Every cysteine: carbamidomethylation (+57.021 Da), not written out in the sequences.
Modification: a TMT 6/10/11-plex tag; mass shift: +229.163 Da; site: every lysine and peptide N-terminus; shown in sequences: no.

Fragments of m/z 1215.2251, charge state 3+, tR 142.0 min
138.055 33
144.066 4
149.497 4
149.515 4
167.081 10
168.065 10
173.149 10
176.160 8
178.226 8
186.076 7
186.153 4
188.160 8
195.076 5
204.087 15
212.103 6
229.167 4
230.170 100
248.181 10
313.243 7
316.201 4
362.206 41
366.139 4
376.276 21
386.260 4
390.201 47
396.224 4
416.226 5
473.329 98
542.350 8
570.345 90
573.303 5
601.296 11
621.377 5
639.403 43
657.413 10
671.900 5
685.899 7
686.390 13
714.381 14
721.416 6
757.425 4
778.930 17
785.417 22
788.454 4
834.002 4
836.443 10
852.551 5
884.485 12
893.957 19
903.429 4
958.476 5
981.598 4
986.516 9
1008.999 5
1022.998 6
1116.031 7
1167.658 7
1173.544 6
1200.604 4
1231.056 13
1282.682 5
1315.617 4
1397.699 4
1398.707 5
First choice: CPNLAVKEADDDEEADDDVSEMPS(ph)PK, fair or CPNLAVKEADDDEEADDDVS(ph)EMPSPK, speculative
Too few site-determining ions to place the modification firmly.
Organism: Mus musculus; Neutral mass: 3642.653 Da
Assignments for the first candidate: 212.103: internal PN | 230.170: intact tag | 362.206: a1+ | 376.276: y1+ | 390.201: b1+ | 396.224: internal PNLA | 473.329: y2+ | 542.350: y3-H3PO4+ | 573.303: a3+ | 601.296: b3+ | 621.377: b7++ | 639.403: y4-H3PO4+ | 657.413: internal AVKE | 685.899: b8++ | 686.390: a4+ | 714.381: b4+ | 721.416: b9++ | 757.425: a5+ | 778.930: b10++ | 785.417: b5+ | 836.443: b11++ | 852.551: internal PNLAVK | 884.485: b6+ | 893.957: b12++ | 958.476: b13++ | 986.516: y7-H3PO4+ | 1022.998: b14++ | 1116.031: b16++ | 1173.544: b17++ | 1200.604: y9-H3PO4+ | 1231.056: b18++

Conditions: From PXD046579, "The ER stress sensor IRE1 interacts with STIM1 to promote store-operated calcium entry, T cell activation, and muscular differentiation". The sample material stems from Mus musculus. Sample conditions: strain: mouse embryonic fibroblasts; material: cells; medium: 25 mM glucose medium; extract: Fe-NTA phosphopeptide enrichment; mixed genotypes: IRE1 knockout and IRE1 knockout with IRE1-HA re-expression. The sample was digested using trypsin. Instrument: Orbitrap Fusion Lumos; fragmentation: HCD.